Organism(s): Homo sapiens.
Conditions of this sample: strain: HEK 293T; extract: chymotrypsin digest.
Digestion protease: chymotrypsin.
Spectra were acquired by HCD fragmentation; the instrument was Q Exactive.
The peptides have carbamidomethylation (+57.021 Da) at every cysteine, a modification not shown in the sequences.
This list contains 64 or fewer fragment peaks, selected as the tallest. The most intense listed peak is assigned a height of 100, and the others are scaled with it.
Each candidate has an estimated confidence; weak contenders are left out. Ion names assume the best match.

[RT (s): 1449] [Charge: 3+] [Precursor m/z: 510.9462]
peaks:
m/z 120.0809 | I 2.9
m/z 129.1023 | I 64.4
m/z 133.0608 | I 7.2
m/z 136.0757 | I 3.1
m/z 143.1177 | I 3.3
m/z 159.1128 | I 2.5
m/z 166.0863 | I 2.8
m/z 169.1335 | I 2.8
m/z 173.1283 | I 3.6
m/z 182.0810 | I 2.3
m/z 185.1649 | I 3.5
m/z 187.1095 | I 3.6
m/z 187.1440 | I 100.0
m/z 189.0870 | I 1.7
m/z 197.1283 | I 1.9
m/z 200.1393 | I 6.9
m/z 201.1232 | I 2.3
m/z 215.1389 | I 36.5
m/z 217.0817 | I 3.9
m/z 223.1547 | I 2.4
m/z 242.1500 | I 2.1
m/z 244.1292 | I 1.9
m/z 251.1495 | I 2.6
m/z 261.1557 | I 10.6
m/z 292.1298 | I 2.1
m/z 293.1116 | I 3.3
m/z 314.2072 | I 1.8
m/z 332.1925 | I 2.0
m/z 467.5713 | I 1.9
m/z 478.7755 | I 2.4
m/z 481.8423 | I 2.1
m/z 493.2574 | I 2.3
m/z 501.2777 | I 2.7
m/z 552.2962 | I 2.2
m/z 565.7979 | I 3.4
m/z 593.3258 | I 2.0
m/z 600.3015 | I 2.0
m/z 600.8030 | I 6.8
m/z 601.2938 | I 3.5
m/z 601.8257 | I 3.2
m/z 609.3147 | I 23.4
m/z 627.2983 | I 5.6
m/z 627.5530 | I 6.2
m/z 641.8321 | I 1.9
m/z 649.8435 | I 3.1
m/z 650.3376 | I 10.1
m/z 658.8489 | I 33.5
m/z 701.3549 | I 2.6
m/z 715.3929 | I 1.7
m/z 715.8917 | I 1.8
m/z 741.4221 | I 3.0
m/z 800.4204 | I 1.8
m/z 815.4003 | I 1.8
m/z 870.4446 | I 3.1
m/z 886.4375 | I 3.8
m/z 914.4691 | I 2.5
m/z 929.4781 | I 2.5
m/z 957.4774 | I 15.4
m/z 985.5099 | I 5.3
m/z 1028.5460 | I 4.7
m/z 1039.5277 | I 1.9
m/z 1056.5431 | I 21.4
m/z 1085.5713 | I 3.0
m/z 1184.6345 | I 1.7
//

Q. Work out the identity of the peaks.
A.
* 133.0608 = y1
* 159.1128 = VS-CO internal
* 187.1095 = VS internal
* 187.1440 = a2
* 189.0870 = SE-CO internal
* 197.1283 = b2-H2O
* 200.1393 = AK internal
* 215.1389 = b2
* 217.0817 = SE internal
* 244.1292 = y2-NH3
* 261.1557 = y2
* 314.2072 = b3
* 332.1925 = y3
* 501.2777 = y9++
* 565.7979 = y10++
* 600.8030 = y11-NH3++
* 609.3147 = y11++
* 649.8435 = y12-H2O++
* 650.3376 = y12-NH3++
* 658.8489 = y12++
* 715.3929 = y13++
* 715.8917 = y13++ isotope

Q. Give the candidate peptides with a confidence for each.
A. TLVSEQTRVNAAKN
ID confidence: 99%
Alternatives: none

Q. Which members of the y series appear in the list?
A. y1, y2, y3, y9, y10, y11, y12 and y13.

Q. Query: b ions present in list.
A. b2 and b3.

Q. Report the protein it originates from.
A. Large ribosomal subunit protein uL15 (RPL27A, P46776), residues 80 to 93.